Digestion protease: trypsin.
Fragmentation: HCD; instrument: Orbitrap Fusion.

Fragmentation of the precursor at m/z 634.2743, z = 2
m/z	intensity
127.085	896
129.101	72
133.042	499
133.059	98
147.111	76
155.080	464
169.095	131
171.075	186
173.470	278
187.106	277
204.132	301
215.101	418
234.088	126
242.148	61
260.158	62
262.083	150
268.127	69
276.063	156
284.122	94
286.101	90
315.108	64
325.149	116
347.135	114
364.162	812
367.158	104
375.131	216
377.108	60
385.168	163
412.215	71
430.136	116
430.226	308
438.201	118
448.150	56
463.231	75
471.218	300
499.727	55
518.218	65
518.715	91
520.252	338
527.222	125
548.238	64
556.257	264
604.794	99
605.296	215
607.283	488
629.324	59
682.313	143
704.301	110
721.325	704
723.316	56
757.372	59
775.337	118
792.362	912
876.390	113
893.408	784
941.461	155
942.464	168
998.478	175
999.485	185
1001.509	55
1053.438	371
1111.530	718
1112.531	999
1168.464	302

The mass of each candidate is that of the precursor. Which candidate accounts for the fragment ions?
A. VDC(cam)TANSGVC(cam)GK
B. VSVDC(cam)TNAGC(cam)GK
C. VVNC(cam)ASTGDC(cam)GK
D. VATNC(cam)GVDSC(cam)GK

Candidate A. Matched b and y ions per candidate: 14 for A, 5 for B, 4 for C and 4 for D.

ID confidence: 99%
Fragment matches:
- 129.101: y(1)-H2O
- 133.042: immonium C(cam)
- 147.111: y(1)
- 187.106: a(2)
- 204.132: y(2)
- 215.101: b(2)
- 234.088: int C(cam)T-CO
- 262.083: int C(cam)T
- 276.063: int DC(cam)
- 347.135: a(3)
- 364.162: y(3)
- 375.131: b(3)
- 377.108: int DC(cam)T
- 438.201: y(9)-H2O++
- 463.231: y(4)
- 518.218: y(10)-H2O++
- 520.252: y(5)
- 527.222: y(10)++
- 607.283: y(6)
- 704.301: y(7)-NH3
- 721.325: y(7)
- 775.337: y(8)-NH3
- 792.362: y(8)
- 893.408: y(9)
- 1053.438: y(10)
- 1168.464: y(11)